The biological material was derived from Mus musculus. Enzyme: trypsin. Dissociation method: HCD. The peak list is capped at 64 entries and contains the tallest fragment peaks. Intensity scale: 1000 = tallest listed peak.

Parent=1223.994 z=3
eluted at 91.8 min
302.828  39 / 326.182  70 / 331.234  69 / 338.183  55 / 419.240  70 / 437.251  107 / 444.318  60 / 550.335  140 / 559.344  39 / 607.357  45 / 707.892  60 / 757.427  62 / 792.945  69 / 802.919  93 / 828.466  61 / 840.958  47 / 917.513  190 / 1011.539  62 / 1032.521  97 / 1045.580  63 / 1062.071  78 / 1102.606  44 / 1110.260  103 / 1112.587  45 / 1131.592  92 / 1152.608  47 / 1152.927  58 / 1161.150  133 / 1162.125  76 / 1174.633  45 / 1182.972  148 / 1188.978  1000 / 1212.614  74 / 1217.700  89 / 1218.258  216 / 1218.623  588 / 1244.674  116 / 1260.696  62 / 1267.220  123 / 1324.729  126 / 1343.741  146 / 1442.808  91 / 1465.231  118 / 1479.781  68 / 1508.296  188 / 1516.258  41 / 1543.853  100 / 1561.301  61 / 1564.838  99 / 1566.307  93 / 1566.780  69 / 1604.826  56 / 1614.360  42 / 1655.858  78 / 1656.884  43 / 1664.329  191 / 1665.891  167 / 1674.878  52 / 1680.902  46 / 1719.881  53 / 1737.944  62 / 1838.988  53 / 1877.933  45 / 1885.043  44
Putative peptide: unidentified